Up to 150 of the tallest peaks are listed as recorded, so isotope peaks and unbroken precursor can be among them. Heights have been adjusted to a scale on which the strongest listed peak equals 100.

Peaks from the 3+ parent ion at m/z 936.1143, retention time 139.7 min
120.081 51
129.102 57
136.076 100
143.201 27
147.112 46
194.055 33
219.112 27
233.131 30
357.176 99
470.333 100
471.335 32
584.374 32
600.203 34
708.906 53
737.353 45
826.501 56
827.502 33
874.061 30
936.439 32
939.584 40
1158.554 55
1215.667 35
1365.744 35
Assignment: FASALYNVYM[Oxidation]DNDAEM[Oxidation]IEINPLIK - 90%
Mods: oxidation on M10 and oxidation on M16
Chemical formula: C125H192N28O41S2
Explained intensity: 65%
Bonds covered: 7 of 23
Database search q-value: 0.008
Protein match: Succinate--CoA ligase [ADP-forming] subunit beta (sucC, B9L5I6)
Measured neutral mass: 2805.321 Da
Identified fragments:
imm. F	120.081
y1-H2O	129.102
imm. Y	136.076
y1	147.112
b2	219.112
int. EIN	357.176
y4	470.333
y4 M+1	471.335
y5	584.374
y7	826.501
y7 M+1	827.502
y8	939.584
y10	1215.667

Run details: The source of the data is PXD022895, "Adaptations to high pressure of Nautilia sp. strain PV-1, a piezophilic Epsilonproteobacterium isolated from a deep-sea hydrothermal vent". Species: Nautilia sp. PV-1. Cells lysed in Laemmli buffer with sonication and urea, SDS-PAGE gel bands trypsin-digested, peptides desalted on a precolumn and separated on a 75 µm nano column; label-free spectral counting on Q Exactive HF with nanoelectrospray. Sample details: strain: PV-1; material: cells; genome: NZ_CP026530. The proteins had been digested by trypsin. Which instrument? Q Exactive HF.